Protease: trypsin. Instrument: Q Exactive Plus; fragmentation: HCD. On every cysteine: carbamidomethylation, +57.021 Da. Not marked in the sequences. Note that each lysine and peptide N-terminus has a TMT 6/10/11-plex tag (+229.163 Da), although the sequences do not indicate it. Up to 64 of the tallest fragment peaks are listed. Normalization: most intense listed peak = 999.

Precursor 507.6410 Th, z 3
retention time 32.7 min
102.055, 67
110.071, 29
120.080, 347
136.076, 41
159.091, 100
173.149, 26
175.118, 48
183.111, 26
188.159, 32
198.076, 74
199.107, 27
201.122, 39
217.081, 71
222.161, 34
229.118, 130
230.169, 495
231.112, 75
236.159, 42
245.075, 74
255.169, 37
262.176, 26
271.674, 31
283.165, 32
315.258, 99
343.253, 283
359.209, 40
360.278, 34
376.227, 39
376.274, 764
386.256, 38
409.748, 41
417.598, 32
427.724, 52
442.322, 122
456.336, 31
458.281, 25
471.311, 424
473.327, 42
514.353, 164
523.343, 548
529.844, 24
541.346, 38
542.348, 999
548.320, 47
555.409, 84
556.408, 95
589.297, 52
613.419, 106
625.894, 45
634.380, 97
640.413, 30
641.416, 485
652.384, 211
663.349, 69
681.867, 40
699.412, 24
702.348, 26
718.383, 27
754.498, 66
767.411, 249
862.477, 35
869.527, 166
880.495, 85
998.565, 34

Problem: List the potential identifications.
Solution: LQAVLDEFK
Reliability: 99%

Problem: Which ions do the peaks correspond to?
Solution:
102.055  immonium E
120.080  immonium F
201.122  int LD-CO
217.081  int DE-CO
229.118  int LD
230.169  tag ion
245.075  int DE
262.176  y2++
315.258  a1
343.253  b1
376.274  y1
471.311  b2
514.353  a3
523.343  y2
542.348  b3
613.419  a4
634.380  y3-H2O
641.416  b4
652.384  y3
754.498  b5
767.411  y4
862.477  y5-H2O
869.527  b6
880.495  y5
998.565  b7

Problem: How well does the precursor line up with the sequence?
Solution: A theoretical m/z of 507.6411 puts the error at -0.3 ppm.

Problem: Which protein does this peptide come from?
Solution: TATA-box binding protein associated factor 7 (TAF7, F1NI87), residues 322 to 330.